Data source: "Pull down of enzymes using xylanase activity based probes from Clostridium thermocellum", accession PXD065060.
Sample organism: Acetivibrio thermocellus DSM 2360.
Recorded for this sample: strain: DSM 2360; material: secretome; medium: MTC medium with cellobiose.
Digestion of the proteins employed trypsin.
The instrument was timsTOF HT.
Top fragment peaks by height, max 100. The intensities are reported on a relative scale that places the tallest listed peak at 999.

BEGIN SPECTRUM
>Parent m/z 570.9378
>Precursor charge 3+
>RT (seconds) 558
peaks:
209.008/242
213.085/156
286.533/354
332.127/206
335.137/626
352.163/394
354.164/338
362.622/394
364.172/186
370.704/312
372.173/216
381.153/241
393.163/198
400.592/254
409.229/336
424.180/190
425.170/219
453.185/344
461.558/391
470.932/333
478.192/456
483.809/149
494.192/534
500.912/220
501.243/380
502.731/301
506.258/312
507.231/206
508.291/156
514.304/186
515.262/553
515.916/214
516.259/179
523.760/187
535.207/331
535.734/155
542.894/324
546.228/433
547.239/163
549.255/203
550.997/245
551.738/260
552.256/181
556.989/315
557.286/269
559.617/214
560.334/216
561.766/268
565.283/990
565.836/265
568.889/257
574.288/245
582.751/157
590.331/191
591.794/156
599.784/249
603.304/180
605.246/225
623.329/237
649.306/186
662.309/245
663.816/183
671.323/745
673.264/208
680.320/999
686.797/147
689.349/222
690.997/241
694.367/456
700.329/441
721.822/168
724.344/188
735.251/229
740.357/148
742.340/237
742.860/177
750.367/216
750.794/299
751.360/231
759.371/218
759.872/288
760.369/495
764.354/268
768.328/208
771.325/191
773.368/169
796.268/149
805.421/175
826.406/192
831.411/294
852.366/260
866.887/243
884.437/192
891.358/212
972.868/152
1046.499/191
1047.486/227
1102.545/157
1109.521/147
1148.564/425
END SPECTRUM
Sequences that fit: {"GHTLVWHSQTPDWF": 0.98}
Elemental formula: C81H107N21O21
Calculated mass: 1709.7950 Da
Precursor error: -2.0 ppm
Intensity explained: 20%
Bonds covered: 7 of 13
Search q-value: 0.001
Protein: Beta-xylanase (Cthe_1838, A3DGI0)
Location: 288-301
Protein's organism: Acetivibrio thermocellus
Precursor neutral mass: 1709.792 Da
Residues whose order the peaks leave open: G1-V5, S8-Q9, P11-D12
Peak annotations:
- b(12)^2, 680.320
- b(10)-H2O^2, 565.283
- b(12)-H2O^2, 671.323
- b(6), 694.367
- y(4)-H2O, 546.228
- y(2), 352.163
- b(7), 831.411
- b(13)-H2O^2, 764.354
- b(10)^2, 574.288
- b(9), 1046.499
- b(9)^2, 523.760
- b(13)^2, 773.368
- b(5), 508.291